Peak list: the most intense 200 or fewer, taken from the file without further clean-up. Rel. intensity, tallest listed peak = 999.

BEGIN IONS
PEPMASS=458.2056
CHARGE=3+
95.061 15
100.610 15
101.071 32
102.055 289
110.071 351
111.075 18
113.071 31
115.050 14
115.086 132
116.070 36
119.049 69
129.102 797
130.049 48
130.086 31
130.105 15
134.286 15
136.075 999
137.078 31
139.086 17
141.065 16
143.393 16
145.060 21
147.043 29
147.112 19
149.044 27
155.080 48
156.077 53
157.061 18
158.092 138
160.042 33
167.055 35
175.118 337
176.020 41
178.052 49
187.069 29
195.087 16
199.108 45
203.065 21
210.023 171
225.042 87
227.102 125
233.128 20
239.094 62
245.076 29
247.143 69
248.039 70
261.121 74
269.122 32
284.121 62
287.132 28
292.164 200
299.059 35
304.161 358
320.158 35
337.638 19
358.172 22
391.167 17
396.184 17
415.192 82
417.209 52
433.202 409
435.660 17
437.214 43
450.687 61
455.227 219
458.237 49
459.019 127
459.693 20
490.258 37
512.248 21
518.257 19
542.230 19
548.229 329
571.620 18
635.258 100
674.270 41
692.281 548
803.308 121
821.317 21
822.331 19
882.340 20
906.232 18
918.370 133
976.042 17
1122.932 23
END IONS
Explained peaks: 175.12: y(1); 304.16: y(2); 433.20: y(3); 548.23: y(4); 635.26: y(5); 692.28: y(6); 821.32: y(7); 918.37: y(8); 292.16: b(2); 455.23: b(3); 158.09: y(1)-NH3; 287.13: y(2)-NH3; 415.19: y(3)-H2O; 674.27: y(6)-H2O; 337.64: y(6)-H2O 2+; 803.31: y(7)-H2O; 450.69: y(8)-H2O 2+; 437.21: b(3)-H2O; 145.06: internal-GS; 187.07: internal-EG; 199.11: internal-PE-CO; 203.07: internal-SD; 227.10: internal-PE; 233.13: internal-YP-CO; 245.08: internal-DQ[+0.9840]; 261.12: internal-YP; 284.12: internal-PEG; 518.26: internal-KYPE; 102.06: imm E; 136.08: imm Y; 137.08: imm Y 13C
Match: YKYPEGSDQ[+0.9840]ER
Confidence: 0.99
Lower-ranked matches: none
PTMs: deamidation on Q9 | Elemental formula: C59H85N15O23 | Calculated monoisotopic mass: 1371.5943 Da | Intensity explained: 61% | Cleavages seen: 9 of 10 | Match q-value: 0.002 | Order taken from the database: Y1-K2

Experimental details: Organism of origin: Homo sapiens. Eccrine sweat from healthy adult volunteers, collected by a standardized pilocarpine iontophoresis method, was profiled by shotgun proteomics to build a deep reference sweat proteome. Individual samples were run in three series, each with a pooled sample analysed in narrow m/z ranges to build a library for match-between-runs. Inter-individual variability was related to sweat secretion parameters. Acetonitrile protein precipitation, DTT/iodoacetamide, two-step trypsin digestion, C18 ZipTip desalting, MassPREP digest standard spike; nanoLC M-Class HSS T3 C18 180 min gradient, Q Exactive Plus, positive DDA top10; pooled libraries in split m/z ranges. Sample conditions: material: eccrine sweat; clinical group: healthy. Digest: trypsin. These spectra were measured on Q Exactive Plus. Multiply charged fragments may be listed at their singly charged m/z, since the data were charge-deconvoluted.